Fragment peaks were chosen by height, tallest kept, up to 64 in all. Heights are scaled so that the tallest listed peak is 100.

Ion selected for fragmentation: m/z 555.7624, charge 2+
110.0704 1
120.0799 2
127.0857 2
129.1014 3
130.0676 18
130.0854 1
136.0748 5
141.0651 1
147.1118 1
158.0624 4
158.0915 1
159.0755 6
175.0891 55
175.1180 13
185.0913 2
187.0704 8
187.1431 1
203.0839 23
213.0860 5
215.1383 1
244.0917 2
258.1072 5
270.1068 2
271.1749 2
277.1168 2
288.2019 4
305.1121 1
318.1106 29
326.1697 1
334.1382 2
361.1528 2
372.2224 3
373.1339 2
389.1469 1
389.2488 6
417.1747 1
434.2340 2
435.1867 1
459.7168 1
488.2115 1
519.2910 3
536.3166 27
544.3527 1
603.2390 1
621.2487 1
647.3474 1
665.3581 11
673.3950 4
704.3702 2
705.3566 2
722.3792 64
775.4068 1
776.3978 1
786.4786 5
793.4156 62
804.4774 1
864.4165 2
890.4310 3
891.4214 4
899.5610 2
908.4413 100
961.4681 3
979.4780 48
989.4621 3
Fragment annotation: {"y1 +R": 175.1180, "y2 +L": 288.2019, "y3 +T": 389.2488, "y4 +F": 536.3166, "y5 +E": 665.3581, "y6 +G": 722.3792, "y7 +A": 793.4156, "y8 +D": 908.4413, "y9 +A": 979.4780, "b2 +MA": 203.0839, "b3 +D": 318.1106, "b4 +A": 389.1469, "y1-NH3": 158.0915, "y2-NH3": 271.1749, "y3-NH3": 372.2224, "y4-NH3": 519.2910, "y5-H2O": 647.3474, "y6-H2O": 704.3702, "y6-NH3": 705.3566, "y7-H2O": 775.4068, "y8-H2O": 890.4310, "y8-NH3": 891.4214, "y9-H2O": 961.4681, "a2": 175.0891, "a4": 361.1528, "AD-CO internal": 159.0755, "AD internal": 187.0704, "TL-CO internal": 187.1431, "TL internal": 215.1383, "DAG internal": 244.0917, "ADA internal": 258.1072, "EF internal": 277.1168, "GEF internal": 334.1382, "DAGE internal": 373.1339, "GEFT internal": 435.1867, "immonium F": 120.0799}
Ranked matches:
* MADAGEFTLR (99%)
PTMs: none | Monoisotopic mass: 1109.5175 Da | Mass error: -6.6 ppm | Intensity explained: 87% | Species: Flavobacterium johnsoniae | Precursor neutral mass: 1109.510 Da | Residues whose order the peaks leave open: none

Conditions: Organism(s): Flavobacterium johnsoniae UW101. Experimental condition: strain: UW101; material: soluble fraction; extract: SDS-PAGE gel bands, trypsin digest. The digest was prepared with trypsin. The mass spectrometer used for acquisition was Orbitrap Fusion Lumos.